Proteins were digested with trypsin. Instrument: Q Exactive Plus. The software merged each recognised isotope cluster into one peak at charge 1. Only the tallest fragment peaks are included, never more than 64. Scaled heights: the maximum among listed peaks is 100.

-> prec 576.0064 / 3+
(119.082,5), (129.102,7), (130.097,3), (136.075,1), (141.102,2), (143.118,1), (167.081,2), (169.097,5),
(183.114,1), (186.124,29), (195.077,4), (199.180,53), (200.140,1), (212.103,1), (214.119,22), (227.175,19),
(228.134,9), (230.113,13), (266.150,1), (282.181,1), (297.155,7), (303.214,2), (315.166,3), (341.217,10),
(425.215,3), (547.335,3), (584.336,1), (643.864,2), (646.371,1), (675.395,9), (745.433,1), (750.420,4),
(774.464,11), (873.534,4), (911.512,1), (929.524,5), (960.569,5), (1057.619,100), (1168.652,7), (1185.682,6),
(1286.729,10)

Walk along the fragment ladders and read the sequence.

From precursor m/z 576.0064 and charge 3+, the neutral mass comes to 1724.997 Da.

y ions in order from the C-terminus, measured from water plus a proton (19.018):
y2 303.214: +284.196 = a gap (could be K + R, in either order)
y4 547.335: +244.121 = a gap (could be F + P, or L/I + M, in either order)
y5 675.395: +128.060 = Q
y6 774.464: +99.069 = V
y7 873.534: +99.070 = V
y8 960.569: +87.035 = S
y9 1057.619: +97.050 = P
y10 1185.682: +128.063 = Q
y11 1286.729: +101.047 = T
MH+ exceeds the last y ion by 439.28, corresponding to an unassigned stretch

b series (read from the N-terminus; start 1.007, a proton):
b2 227.175: +226.168 = perhaps L/I + L/I
b3 341.217: +114.042 = N

b 341.217 plus y 1286.729 differs from the neutral mass plus two protons by 99.07 = V

That gives [gap 226.168]NVTQPSVVQ[gap 244.121][gap 284.196]; these steps do not settle the rest.

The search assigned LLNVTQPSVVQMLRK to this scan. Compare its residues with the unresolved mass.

LL accounts for the 226.168 gap (calc. 226.168).
ML accounts for the 244.121 gap (calc. 244.125).
RK accounts for the 284.196 gap (calc. 284.196).
Peptide mass: 1724.997 Da (calculated).

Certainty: confident
Assigned peaks: 129.102 = y1-H2O+; 186.124 = internal-NV-CO; 199.180 = a2+; 200.140 = y3-NH3++; 212.103 = internal-TQ-H2O; 214.119 = internal-NV; 227.175 = b2+; 228.134 = internal-LN; 230.113 = internal-TQ; 297.155 = internal-NVT-H2O; 303.214 = y2+; 315.166 = internal-NVT; 341.217 = b3+; 547.335 = y4+; 584.336 = y10-H2O++; 643.864 = y11++; 675.395 = y5+; 750.420 = y13++; 774.464 = y6+; 873.534 = y7+; 960.569 = y8+; 1057.619 = y9+; 1168.652 = y10-NH3+; 1185.682 = y10+; 1286.729 = y11+